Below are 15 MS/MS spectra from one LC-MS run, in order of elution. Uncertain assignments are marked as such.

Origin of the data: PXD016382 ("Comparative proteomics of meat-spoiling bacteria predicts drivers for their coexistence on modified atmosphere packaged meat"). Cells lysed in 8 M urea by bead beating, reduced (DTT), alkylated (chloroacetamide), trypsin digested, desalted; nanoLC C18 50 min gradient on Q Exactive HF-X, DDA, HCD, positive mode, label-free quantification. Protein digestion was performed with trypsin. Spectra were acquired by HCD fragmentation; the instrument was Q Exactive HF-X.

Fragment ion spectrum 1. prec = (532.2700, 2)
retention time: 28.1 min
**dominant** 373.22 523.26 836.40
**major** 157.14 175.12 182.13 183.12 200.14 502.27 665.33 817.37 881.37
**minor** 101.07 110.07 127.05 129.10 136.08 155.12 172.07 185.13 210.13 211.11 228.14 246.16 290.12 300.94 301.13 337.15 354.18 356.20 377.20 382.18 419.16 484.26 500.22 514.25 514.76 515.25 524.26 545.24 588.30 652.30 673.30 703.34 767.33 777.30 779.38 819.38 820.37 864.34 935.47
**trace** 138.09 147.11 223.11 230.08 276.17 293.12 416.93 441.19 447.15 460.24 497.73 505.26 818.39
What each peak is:
| m/z | ion |
|---|---|
| 101.07 | a(1) |
| 136.08 | Y immonium |
| 172.07 | int(GN) |
| 175.12 | y(1) |
| 200.14 | a(2) |
| 210.13 | b(2)-H2O |
| 211.11 | b(2)-NH3 |
| 228.14 | b(2) |
| 276.17 | y(2) |
| 293.12 | int(YE) |
| 356.20 | y(3)-NH3 |
| 373.22 | y(3) |
| 382.18 | b(4)-NH3 |
| 484.26 | y(4)-H2O |
| 502.27 | y(4) |
| 523.26 | precursor-H2O++ |
| 545.24 | b(5)-NH3 |
| 665.33 | y(5) |
| 673.30 | b(6)-H2O |
| 779.38 | y(6) |
| 818.39 | y(7)-H2O |
| 819.38 | y(7)-NH3 |
| 836.40 | y(7) |
| 935.47 | y(8) |
Peptide call: QVGNYEPTR
Conf.: very high
Explained intensity: 55% | Neutral mass: 1062.525 Da
Looks chimeric with: ALNDQM[+15.9949]MAR, charge 2, m/z 533.25; its peaks: b(2) 185.13, y(2) 246.16, y(3) 377.20, y(5) 652.30, y(6) 767.33, y(7) 881.37

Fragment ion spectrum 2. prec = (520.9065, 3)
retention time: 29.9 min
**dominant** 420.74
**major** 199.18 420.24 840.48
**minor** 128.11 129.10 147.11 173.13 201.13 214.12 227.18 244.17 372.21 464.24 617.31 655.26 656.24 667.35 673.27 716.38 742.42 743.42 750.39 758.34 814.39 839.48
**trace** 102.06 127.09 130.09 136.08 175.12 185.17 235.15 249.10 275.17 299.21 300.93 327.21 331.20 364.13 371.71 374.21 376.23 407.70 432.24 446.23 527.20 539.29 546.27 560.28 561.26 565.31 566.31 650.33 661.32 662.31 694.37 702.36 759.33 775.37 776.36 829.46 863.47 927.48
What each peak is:
| m/z | ion |
|---|---|
| 102.06 | E immonium |
| 129.10 | y(1)-H2O |
| 130.09 | y(1)-NH3 |
| 136.08 | Y immonium |
| 147.11 | y(1) |
| 244.17 | y(2) |
| 249.10 | b(2)-NH3 |
| 331.20 | y(3) |
| 364.13 | b(3)-NH3 |
| 446.23 | y(4) |
| 527.20 | b(4)-NH3 |
| 560.28 | y(5) |
| 655.26 | b(5)-H2O |
| 656.24 | b(5)-NH3 |
| 661.32 | y(6) |
| 673.27 | b(5) |
| 758.34 | y(7)-NH3 |
| 775.37 | y(7) |
Peptide call: QHDYEINTNDSPK
Conf.: high
Explained intensity: 17% | Neutral mass: 1559.698 Da

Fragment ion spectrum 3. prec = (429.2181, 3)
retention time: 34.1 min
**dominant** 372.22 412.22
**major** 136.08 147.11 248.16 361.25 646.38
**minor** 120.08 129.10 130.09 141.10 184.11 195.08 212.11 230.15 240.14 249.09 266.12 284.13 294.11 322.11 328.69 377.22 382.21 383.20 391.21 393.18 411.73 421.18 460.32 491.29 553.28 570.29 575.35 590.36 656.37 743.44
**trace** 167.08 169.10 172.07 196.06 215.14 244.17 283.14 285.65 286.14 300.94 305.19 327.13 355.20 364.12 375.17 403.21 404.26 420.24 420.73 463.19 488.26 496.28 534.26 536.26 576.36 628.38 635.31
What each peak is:
| m/z | ion |
|---|---|
| 120.08 | F immonium |
| 129.10 | y(1)-H2O |
| 130.09 | y(1)-NH3 |
| 136.08 | Y immonium |
| 147.11 | y(1) |
| 244.17 | y(2) |
| 285.65 | y(5)++ |
| 536.26 | b(4)-NH3 |
| 553.28 | b(4) |
| 570.29 | y(5) |
Peptide call: KNYFYPDNPK
Conf.: high
Explained intensity: 17% | Neutral mass: 1284.632 Da
Looks chimeric with: NPADVLTK, charge 2, m/z 429.24; its peaks: b(2) 212.11, y(2) 248.16, b(3) 283.14, y(3) 361.25, y(4) 460.32, y(5) 575.35, y(6) 646.38, y(7) 743.44

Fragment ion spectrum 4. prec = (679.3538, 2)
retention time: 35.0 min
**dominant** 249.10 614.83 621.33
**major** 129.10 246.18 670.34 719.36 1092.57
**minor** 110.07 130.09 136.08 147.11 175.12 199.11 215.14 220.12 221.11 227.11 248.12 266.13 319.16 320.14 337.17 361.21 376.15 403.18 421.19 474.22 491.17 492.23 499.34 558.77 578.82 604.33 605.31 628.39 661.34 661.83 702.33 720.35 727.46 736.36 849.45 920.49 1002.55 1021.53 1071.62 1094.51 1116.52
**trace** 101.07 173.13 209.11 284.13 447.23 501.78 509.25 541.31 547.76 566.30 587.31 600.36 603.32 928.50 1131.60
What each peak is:
| m/z | ion |
|---|---|
| 101.07 | a(1) |
| 110.07 | H immonium |
| 129.10 | y(1)-H2O |
| 130.09 | y(1)-NH3 |
| 136.08 | Y immonium |
| 147.11 | y(1) |
| 209.11 | int(HA) |
| 246.18 | y(2) |
| 248.12 | b(2)-H2O |
| 249.10 | b(2)-NH3 |
| 266.13 | b(2) |
| 319.16 | b(3)-H2O |
| 320.14 | b(3)-NH3 |
| 337.17 | b(3) |
| 361.21 | y(3) |
| 376.15 | int(DPY) |
| 421.19 | b(4)-NH3 |
| 492.23 | b(5)-NH3 |
| 509.25 | b(5) |
| 547.76 | b(10)-H2O++ |
| 603.32 | y(5)-H2O |
| 604.33 | b(6)-H2O |
| 605.31 | b(6)-NH3 |
| 621.33 | y(5) |
| 670.34 | precursor-H2O++ |
| 719.36 | b(7)-H2O |
| 720.35 | b(7)-NH3 |
| 736.36 | y(6) |
| 849.45 | y(7) |
| 920.49 | y(8) |
| 1021.53 | y(9) |
| 1092.57 | y(10) |
| 1094.51 | b(10)-H2O |
Peptide call: QHATAIDPYDVK
Conf.: high
Explained intensity: 70% | Neutral mass: 1356.693 Da

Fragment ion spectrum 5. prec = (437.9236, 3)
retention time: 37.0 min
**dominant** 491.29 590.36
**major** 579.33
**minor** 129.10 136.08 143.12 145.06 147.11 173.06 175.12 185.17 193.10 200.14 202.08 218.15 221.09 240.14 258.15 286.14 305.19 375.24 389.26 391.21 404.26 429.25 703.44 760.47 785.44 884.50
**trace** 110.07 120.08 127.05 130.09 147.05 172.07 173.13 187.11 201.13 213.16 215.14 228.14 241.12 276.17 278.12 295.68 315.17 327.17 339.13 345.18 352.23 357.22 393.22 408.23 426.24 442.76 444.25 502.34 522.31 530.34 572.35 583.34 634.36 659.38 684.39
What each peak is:
| m/z | ion |
|---|---|
| 110.07 | H immonium |
| 173.13 | a(2) |
| 175.12 | y(1) |
| 201.13 | b(2) |
| 315.17 | b(3) |
| 375.24 | y(3) |
| 393.22 | y(7)++ |
| 442.76 | y(8)++ |
| 583.34 | y(5) |
| 684.39 | y(6) |
| 785.44 | y(7) |
| 884.50 | y(8) |
Peptide call: ISNIVTTAHISR
Conf.: high
Explained intensity: 9% | Neutral mass: 1310.749 Da

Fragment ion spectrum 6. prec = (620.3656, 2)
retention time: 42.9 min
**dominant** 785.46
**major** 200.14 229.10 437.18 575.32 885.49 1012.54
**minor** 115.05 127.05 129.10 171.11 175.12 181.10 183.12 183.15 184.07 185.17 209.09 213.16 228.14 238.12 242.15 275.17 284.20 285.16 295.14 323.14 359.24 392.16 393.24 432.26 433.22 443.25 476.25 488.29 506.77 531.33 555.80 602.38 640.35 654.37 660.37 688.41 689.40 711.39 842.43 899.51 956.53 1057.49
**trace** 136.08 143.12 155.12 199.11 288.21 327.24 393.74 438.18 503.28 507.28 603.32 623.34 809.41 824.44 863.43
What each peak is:
| m/z | ion |
|---|---|
| 129.10 | y(1)-H2O |
| 143.12 | a(2) |
| 171.11 | b(2) |
| 275.17 | y(2) |
| 284.20 | b(3) |
| 443.25 | y(9)++ |
| 476.25 | y(5) |
| 660.37 | y(7) |
| 885.49 | y(9) |
| 956.53 | y(10) |
Peptide call: LGLAPQALSGGQK
Conf.: high
Explained intensity: 14% | Neutral mass: 1238.717 Da
Looks chimeric with: EPGGNPISEAIR, charge 2, m/z 620.33; its peaks: y(1) 175.12, y(2) 288.21, y(3) 359.24, y(4) 488.29, y(5) 575.32, y(6) 688.41, y(7) 785.46, y(8) 899.51

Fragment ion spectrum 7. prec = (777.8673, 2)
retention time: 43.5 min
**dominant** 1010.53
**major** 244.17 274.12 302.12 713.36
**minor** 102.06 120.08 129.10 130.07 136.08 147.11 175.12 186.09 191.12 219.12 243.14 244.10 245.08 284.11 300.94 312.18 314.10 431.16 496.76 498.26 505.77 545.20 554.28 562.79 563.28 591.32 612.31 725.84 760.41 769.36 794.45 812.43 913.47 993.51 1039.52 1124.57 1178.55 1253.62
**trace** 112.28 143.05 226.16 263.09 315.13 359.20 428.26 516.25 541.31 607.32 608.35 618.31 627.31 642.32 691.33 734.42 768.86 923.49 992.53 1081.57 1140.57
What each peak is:
| m/z | ion |
|---|---|
| 102.06 | E immonium |
| 175.12 | y(1) |
| 244.10 | int(EN) |
| 274.12 | a(2) |
| 284.11 | b(2)-H2O |
| 302.12 | b(2) |
| 312.18 | y(2) |
| 431.16 | b(3) |
| 496.76 | y(8)-H2O++ |
| 498.26 | y(3) |
| 505.77 | y(8)++ |
| 554.28 | y(9)-NH3++ |
| 562.79 | y(9)++ |
| 612.31 | y(4) |
| 618.31 | y(10)-H2O++ |
| 627.31 | y(10)++ |
| 713.36 | y(5) |
| 768.86 | precursor-H2O++ |
| 769.36 | precursor-NH3++ |
| 812.43 | y(6) |
| 913.47 | y(7) |
| 992.53 | y(8)-H2O |
| 993.51 | y(8)-NH3 |
| 1010.53 | y(8) |
| 1124.57 | y(9) |
| 1253.62 | y(10) |
Peptide call: DWENPTVTNWHR
Conf.: very high
Explained intensity: 61% | Neutral mass: 1553.720 Da

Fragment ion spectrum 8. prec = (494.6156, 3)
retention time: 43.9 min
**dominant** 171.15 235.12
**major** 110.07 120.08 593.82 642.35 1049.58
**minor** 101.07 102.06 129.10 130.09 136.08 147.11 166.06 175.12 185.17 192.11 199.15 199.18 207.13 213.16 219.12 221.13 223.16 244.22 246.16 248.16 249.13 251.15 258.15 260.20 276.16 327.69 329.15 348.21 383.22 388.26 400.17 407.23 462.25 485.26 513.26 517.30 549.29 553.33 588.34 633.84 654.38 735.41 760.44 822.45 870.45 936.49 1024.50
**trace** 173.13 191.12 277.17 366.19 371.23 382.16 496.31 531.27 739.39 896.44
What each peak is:
| m/z | ion |
|---|---|
| 101.07 | Q immonium |
| 102.06 | E immonium |
| 110.07 | H immonium |
| 120.08 | F immonium |
| 129.10 | y(1)-H2O |
| 130.09 | y(1)-NH3 |
| 147.11 | y(1) |
| 171.15 | a(2) |
| 191.12 | int(FA-CO) |
| 199.15 | b(2) |
| 207.13 | int(PH-CO) |
| 219.12 | int(FA) |
| 223.16 | int(HI-CO) |
| 235.12 | int(PH) |
| 251.15 | int(HI) |
| 260.20 | y(2) |
| 329.15 | int(AEQ) |
| 348.21 | int(PHI) |
| 371.23 | y(3)-NH3 |
| 388.26 | y(3) |
| 462.25 | int(PHIN) |
| 517.30 | y(4) |
| 549.29 | int(PHINS) |
| 588.34 | y(5) |
| 593.82 | y(10)++ |
| 633.84 | y(11)-NH3++ |
| 642.35 | y(11)++ |
| 735.41 | y(6) |
| 822.45 | y(7) |
| 936.49 | y(8) |
| 1049.58 | y(9) |
Peptide call: VVPHINSFAEQIK
Conf.: very high
Explained intensity: 68% | Neutral mass: 1480.825 Da

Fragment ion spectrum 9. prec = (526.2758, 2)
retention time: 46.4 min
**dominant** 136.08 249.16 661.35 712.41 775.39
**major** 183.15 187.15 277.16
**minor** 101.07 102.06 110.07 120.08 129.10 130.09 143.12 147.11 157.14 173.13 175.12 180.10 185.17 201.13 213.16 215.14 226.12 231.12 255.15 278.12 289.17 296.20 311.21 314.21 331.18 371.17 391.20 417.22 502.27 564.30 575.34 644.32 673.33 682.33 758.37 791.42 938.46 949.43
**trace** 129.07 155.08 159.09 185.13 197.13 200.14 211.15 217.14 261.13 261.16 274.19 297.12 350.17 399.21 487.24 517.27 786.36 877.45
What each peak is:
| m/z | ion |
|---|---|
| 101.07 | Q immonium |
| 120.08 | F immonium |
| 136.08 | Y immonium |
| 175.12 | y(1) |
| 249.16 | a(2) |
| 277.16 | b(2) |
| 278.12 | int(YN) |
| 289.17 | y(2) |
| 331.18 | y(5)++ |
| 391.20 | b(3) |
| 399.21 | y(3)-H2O |
| 417.22 | y(3) |
| 487.24 | int(NPFQ) |
| 517.27 | precursor-H2O++ |
| 564.30 | y(4) |
| 644.32 | y(5)-NH3 |
| 661.35 | y(5) |
| 758.37 | y(6)-NH3 |
| 775.39 | y(6) |
| 938.46 | y(7) |
Peptide call: LYNPFQNR
Conf.: very high
Explained intensity: 51% | Neutral mass: 1050.537 Da

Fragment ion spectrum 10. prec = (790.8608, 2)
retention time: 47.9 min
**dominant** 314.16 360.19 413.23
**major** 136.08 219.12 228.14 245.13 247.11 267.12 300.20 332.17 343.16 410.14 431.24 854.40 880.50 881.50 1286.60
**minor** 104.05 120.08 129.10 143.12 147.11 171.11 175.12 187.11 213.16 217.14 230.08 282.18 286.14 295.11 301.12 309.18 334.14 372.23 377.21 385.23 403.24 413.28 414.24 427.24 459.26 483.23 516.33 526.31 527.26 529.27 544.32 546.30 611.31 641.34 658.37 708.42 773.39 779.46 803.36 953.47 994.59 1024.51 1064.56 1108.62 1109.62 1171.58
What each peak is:
| m/z | ion |
|---|---|
| 104.05 | M immonium |
| 120.08 | F immonium |
| 129.10 | y(1)-H2O |
| 136.08 | Y immonium |
| 147.11 | y(1) |
| 267.12 | a(2) |
| 295.11 | b(2) |
| 334.14 | int(DFA) |
| 377.21 | y(3) |
| 410.14 | b(3) |
| 611.31 | y(5) |
| 854.40 | y(7) |
| 953.47 | y(8) |
| 1024.51 | y(9) |
| 1171.58 | y(10) |
| 1286.60 | y(11) |
Peptide call: YMDFAVNEYATEK
Conf.: very high
Explained intensity: 23% | Neutral mass: 1579.707 Da
Looks chimeric with: VADGQDLTAGSIIYR, charge 2, m/z 789.92; its peaks: b(2) 171.11, y(1) 175.12, b(3) 286.14, b(4) 343.16, y(6) 708.42, y(7) 779.46, y(8) 880.50, y(10) 1108.62

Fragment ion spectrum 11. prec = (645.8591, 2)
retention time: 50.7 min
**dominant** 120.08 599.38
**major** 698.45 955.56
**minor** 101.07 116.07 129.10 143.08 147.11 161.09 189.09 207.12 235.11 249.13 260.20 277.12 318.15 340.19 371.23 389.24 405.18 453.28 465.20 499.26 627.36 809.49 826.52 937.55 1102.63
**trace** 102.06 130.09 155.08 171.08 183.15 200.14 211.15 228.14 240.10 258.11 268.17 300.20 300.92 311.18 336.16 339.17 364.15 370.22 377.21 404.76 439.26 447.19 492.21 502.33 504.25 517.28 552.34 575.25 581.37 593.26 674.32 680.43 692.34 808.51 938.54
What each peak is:
| m/z | ion |
|---|---|
| 101.07 | Q immonium |
| 102.06 | E immonium |
| 120.08 | F immonium |
| 129.10 | y(1)-H2O |
| 130.09 | y(1)-NH3 |
| 147.11 | y(1) |
| 161.09 | a(2) |
| 171.08 | b(2)-H2O |
| 183.15 | int(PI-CO) |
| 189.09 | b(2) |
| 200.14 | int(QV-CO) |
| 207.12 | int(SF-CO) |
| 211.15 | int(PI) |
| 228.14 | int(QV) |
| 235.11 | int(SF) |
| 240.10 | int(EQ-H2O) |
| 249.13 | int(FE-CO) |
| 258.11 | int(EQ) |
| 260.20 | y(2) |
| 277.12 | int(FE) |
| 300.20 | y(5)++ |
| 318.15 | b(3)-H2O |
| 336.16 | b(3) |
| 340.19 | int(PIE) |
| 364.15 | int(SFE) |
| 371.23 | y(3)-H2O |
| 389.24 | y(3) |
| 404.76 | y(7)-H2O++ |
| 405.18 | int(FEQ) |
| 439.26 | int(VPIE) |
| 447.19 | b(4)-H2O |
| 453.28 | int(PIEL) |
| 465.20 | b(4) |
| 492.21 | int(SFEQ) |
| 502.33 | y(4) |
| 504.25 | int(FEQV) |
| 575.25 | b(5)-H2O |
| 581.37 | y(5)-H2O |
| 593.26 | b(5) |
| 599.38 | y(5) |
| 674.32 | b(6)-H2O |
| 692.34 | b(6) |
| 698.45 | y(6) |
| 808.51 | y(7)-H2O |
| 809.49 | y(7)-NH3 |
| 826.52 | y(7) |
| 937.55 | y(8)-H2O |
| 938.54 | y(8)-NH3 |
| 955.56 | y(8) |
| 1102.63 | y(9) |
Peptide call: TSFEQVPIELK
Conf.: very high
Explained intensity: 92% | Neutral mass: 1289.704 Da

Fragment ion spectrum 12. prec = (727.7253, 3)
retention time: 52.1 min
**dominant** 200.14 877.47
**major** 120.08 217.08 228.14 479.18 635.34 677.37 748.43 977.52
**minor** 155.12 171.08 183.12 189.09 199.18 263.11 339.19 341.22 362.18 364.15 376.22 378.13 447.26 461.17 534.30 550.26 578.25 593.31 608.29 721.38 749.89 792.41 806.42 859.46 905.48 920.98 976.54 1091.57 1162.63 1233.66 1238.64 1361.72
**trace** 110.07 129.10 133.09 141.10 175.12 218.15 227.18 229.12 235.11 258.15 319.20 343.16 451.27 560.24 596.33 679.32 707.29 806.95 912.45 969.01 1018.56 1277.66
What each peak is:
| m/z | ion |
|---|---|
| 110.07 | H immonium |
| 175.12 | y(1) |
| 200.14 | a(2) |
| 228.14 | b(2) |
| 258.15 | int(GSL) |
| 339.19 | y(5)++ |
| 341.22 | b(3) |
| 343.16 | int(IGGD) |
| 451.27 | y(3) |
| 677.37 | y(5) |
| 749.89 | y(13)++ |
| 806.42 | y(6) |
| 905.48 | y(7) |
| 920.98 | y(17)++ |
| 969.01 | y(18)-NH3++ |
| 977.52 | y(18)++ |
| 1018.56 | y(8) |
| 1162.63 | y(10) |
| 1233.66 | y(11) |
| 1361.72 | y(12) |
Peptide call: NIIGGDIHQAGSLVEPEYLR
Conf.: very high
Explained intensity: 39% | Neutral mass: 2180.154 Da
Looks chimeric with: TDFDVELTSAGTAK, charge 2, m/z 727.86; its peaks: b(2) 217.08, y(2) 218.15, y(3) 319.20, b(3) 364.15, y(4) 376.22, y(5) 447.26, b(4) 479.18, y(6) 534.30, b(5) 578.25, y(7) 635.34, b(6) 707.29, y(8) 748.43, y(9) 877.47, y(10) 976.54, y(11) 1091.57, y(12) 1238.64

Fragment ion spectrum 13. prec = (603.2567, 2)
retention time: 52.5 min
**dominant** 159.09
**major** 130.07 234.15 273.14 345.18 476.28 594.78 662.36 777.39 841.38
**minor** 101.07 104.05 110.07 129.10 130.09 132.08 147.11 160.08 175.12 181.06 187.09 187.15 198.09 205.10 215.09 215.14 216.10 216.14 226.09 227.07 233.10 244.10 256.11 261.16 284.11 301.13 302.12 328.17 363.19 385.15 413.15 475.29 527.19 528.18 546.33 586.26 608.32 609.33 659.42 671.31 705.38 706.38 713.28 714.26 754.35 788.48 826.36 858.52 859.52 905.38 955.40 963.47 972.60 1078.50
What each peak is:
| m/z | ion |
|---|---|
| 104.05 | M immonium |
| 159.09 | W immonium |
| 175.12 | y(1) |
| 273.14 | a(2) |
| 284.11 | b(2)-NH3 |
| 301.13 | b(2) |
| 671.31 | y(5) |
| 905.38 | y(7) |
Peptide call: NWSM[+15.9949]FMSMR
Conf.: moderate
Neutral mass: 1204.499 Da

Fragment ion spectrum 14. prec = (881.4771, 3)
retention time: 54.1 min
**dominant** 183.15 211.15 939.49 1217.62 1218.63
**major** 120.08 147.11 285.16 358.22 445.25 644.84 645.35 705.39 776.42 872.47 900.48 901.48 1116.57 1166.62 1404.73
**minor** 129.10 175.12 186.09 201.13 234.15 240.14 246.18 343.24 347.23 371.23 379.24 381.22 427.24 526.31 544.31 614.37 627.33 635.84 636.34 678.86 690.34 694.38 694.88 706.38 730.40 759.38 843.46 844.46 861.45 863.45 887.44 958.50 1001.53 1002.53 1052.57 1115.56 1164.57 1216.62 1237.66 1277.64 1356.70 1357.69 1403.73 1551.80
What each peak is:
| m/z | ion |
|---|---|
| 129.10 | y(1)-H2O |
| 147.11 | y(1) |
| 186.09 | b(2) |
| 234.15 | y(2) |
| 285.16 | b(3) |
| 347.23 | y(3) |
| 381.22 | b(4)-NH3 |
| 544.31 | y(5)-NH3 |
| 644.84 | b(12)-H2O++ |
| 645.35 | b(12)-H2O++ M+1 |
| 694.38 | b(13)-H2O++ |
| 694.88 | b(13)-NH3++ |
| 705.39 | y(7) |
| 776.42 | y(8) |
| 843.46 | b(16)-H2O++ |
| 863.45 | b(8) |
| 939.49 | y(9) |
| 1052.57 | y(10) |
| 1166.62 | y(11) |
| 1237.66 | y(12) |
Peptide call: QGVLVDNHLQTTVANIYASGDVISK
Conf.: very high
Explained intensity: 32% | Neutral mass: 2641.409 Da

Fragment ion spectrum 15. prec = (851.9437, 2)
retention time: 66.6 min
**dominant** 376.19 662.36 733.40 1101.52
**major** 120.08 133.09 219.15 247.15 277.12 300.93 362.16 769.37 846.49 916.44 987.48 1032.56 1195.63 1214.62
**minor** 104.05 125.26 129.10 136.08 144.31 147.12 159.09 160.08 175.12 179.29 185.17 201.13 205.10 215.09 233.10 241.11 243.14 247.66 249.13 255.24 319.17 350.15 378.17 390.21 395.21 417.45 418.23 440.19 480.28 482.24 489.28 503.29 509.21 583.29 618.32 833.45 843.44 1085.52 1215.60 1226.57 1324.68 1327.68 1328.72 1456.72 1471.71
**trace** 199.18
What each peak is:
| m/z | ion |
|---|---|
| 120.08 | F immonium |
| 136.08 | Y immonium |
| 159.09 | W immonium |
| 175.12 | y(1) |
| 219.15 | a(2) |
| 243.14 | int(EL) |
| 247.15 | b(2) |
| 249.13 | int(FE-CO) |
| 277.12 | int(FE) |
| 376.19 | b(3) |
| 390.21 | int(FEL) |
| 395.21 | y(3) |
| 482.24 | y(4) |
| 489.28 | b(4) |
| 503.29 | int(FELL) |
| 583.29 | y(5) |
| 769.37 | y(6) |
| 843.44 | precursor-NH3++ |
| 916.44 | y(7) |
| 987.48 | y(8) |
| 1101.52 | y(9) |
| 1214.62 | y(10) |
Peptide call: VFELLNAFWTSGYR
Conf.: very high
Explained intensity: 51% | Neutral mass: 1701.873 Da
Looks chimeric with: MTFEYWLAPFVGDK, charge 2, m/z 852.42; its peaks: y(1) 147.12, b(2) 233.10, y(3) 319.17, y(4) 418.23, b(4) 509.21, y(6) 662.36, y(7) 733.40, y(8) 846.49, y(9) 1032.56, y(10) 1195.63, y(11) 1324.68